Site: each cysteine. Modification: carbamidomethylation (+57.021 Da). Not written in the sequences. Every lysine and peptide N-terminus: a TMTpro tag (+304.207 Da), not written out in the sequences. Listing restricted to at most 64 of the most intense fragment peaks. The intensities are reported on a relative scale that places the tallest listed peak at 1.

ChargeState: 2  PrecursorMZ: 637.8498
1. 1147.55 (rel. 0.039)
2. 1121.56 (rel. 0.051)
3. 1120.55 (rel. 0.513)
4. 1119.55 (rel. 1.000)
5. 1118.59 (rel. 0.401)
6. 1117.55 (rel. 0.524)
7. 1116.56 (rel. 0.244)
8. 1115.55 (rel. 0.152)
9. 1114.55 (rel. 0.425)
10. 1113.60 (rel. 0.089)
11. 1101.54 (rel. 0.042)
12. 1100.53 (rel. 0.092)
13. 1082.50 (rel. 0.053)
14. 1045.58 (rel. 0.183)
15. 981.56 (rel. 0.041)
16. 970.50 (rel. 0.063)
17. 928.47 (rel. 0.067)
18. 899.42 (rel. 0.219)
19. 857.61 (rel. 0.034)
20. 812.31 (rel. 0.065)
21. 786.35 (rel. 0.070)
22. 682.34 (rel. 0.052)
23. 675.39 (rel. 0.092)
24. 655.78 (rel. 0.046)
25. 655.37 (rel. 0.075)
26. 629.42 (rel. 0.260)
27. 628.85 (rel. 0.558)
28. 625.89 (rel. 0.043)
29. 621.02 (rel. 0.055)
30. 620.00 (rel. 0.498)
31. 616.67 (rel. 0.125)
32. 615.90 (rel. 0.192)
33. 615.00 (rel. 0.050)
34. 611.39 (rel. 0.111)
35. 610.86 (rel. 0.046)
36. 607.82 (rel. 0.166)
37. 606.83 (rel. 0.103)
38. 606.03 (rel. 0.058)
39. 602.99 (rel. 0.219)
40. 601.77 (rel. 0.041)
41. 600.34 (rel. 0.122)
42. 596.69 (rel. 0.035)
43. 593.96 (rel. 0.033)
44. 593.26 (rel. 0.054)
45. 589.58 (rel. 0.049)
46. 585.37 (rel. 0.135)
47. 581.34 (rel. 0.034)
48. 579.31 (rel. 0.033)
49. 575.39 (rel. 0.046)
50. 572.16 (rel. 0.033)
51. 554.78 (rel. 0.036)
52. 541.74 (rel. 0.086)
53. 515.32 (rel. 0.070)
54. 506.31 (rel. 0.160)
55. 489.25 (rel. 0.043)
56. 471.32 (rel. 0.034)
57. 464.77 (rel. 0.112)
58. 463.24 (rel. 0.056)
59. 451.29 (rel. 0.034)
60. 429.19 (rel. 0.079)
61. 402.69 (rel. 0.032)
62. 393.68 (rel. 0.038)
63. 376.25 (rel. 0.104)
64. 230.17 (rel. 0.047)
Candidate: ASHWAATAR
ID confidence: confident, 99%
PTMs: only the fixed ones
Formula: C50[13C]7H88N16[15N]2O15
Error: -0.1 ppm
Intensity explained: 19%
Bonds covered: 6 of 8
From protein: Alpha/beta hydrolase fold (KY5_3572, A0A291Q9W6)
Protein positions: 46-54
Organism: Streptomyces formicae
What each peak is:
376.25,b1
463.24,b2
464.77,b6^2+
471.32,y5-H2O
489.25,y5
600.34,b3
628.85,p-H2O^2+
675.39,y6
786.35,b4
899.42,y8
928.47,b6
1082.50,b8-H2O
1100.53,b8
1101.54,b8 13C

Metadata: Sample origin: Streptomyces formicae. Sample conditions: material: whole-cell biomass; medium: SFM agar; time: 5 days growth. Proteins were subjected to digestion with trypsin. Fragment spectra were generated by CID and measured on Orbitrap Eclipse. Fragment m/z values are accurate only to about 0.5.